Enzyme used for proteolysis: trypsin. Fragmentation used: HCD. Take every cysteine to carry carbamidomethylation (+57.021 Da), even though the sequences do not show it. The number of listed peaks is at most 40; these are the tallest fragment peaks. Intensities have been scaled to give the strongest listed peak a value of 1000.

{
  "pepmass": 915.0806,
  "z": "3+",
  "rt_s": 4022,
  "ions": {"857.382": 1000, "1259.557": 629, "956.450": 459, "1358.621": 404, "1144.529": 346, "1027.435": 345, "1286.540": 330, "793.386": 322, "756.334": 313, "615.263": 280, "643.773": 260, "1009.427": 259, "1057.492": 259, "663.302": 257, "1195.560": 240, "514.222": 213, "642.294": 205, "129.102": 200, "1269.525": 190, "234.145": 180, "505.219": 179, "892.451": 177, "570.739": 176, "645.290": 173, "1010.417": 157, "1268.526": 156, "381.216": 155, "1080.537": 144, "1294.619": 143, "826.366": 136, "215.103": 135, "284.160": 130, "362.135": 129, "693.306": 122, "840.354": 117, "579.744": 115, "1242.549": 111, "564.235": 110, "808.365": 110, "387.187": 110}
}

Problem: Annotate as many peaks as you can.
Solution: 234.145 = y2 +SK, 381.216 = y3 +F, 642.294 = y5 +NM[Oxidation], 756.334 = y6 +N, 857.382 = y7 +T, 956.450 = y8 +V, 1057.492 = y9 +T, 1144.529 = y10 +S, 1259.557 = y11 +D, 1358.621 = y12 +V, 793.386 = y15^2 +AGV, 564.235 = b5, 663.302 = b6 +V, 826.366 = b7 +Y, 1027.435 = b9 +NS, 1286.540 = b12 +MAG, 129.102 = y1-18, 840.354 = y7-17, 892.451 = y8-64, 1080.537 = y10-64, 1195.560 = y11-64, 1294.619 = y12-64, 284.160 = b3-18, 645.290 = b6-18, 1009.427 = b9-18, 1010.417 = b9-17, 1268.526 = b12-18, 215.103 = internal DV, 362.135 = internal VM[Oxidation]D, 1269.525 = b12-18 M+1

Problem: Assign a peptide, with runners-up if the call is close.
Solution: TTVM[Oxidation]DVYNSMAGVVDSTVTNNM[Oxidation]FSK
How sure: high, 99%

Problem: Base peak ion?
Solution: The ion observed at m/z 857.382 is y7. It represents the last 7 residues (TNNMFSK), charge 1+.

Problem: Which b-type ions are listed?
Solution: b5, b6, b7, b9 and b12.

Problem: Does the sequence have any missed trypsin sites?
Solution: It has none.